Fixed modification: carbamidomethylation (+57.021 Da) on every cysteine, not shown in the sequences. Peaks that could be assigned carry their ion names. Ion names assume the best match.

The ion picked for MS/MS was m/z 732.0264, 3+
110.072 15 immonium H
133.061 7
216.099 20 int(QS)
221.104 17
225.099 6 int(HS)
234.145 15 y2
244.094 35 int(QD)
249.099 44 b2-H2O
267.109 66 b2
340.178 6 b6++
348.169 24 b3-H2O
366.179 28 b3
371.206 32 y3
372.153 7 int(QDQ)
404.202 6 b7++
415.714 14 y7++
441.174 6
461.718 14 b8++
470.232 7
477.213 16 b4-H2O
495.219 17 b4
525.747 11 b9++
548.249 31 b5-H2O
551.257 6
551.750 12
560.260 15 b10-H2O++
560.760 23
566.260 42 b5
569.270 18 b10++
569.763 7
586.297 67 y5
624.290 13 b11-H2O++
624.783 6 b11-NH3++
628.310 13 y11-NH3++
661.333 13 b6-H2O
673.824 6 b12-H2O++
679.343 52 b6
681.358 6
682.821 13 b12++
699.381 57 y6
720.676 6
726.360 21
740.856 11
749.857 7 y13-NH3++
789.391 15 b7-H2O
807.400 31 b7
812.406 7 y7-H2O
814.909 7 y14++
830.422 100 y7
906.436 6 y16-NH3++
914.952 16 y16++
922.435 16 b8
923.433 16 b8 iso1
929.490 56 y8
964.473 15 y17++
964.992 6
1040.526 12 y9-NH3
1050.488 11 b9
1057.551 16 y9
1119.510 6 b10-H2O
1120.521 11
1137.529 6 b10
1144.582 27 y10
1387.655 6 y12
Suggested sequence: EHVEALQDQSQVMLSQHSK
How sure: 0.99
Mods: none
Monoisotopic mass: 2193.0484 Da
From protein: Photoreceptor-specific nuclear receptor (NR2E3, Q9Y5X4)
Protein positions: 340-358

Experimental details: Organism: Homo sapiens. Ions fragmented via HCD.